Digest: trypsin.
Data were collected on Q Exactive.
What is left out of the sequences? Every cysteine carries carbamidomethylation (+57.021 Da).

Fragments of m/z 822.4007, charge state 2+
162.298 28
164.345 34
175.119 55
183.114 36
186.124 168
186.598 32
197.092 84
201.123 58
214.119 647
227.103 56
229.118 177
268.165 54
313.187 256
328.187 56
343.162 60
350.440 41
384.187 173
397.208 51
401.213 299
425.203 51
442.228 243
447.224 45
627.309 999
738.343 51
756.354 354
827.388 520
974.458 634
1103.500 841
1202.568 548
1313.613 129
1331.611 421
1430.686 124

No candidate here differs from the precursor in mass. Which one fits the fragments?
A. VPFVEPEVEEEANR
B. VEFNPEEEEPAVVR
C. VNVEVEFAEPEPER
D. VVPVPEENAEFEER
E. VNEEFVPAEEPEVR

The answer is C, VNVEVEFAEPEPER. b and y ions matched: 1 for A, 2 for B, 13 for C, 1 for D and 4 for E.

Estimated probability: 99%
Fragment assignments:
175.119: y1
401.213: y3
627.309: y5
756.354: y6
827.388: y7
974.458: y8
1103.500: y9
1202.568: y10
1331.611: y11
1430.686: y12
214.119: b2
313.187: b3
442.228: b4
384.187: y3-NH3
738.343: y6-H2O
197.092: b2-NH3
425.203: b4-NH3
186.124: a2
201.123: internal VE-CO
227.103: internal EP
229.118: internal VE
328.187: internal VEV
343.162: internal NVE
447.224: internal VEFA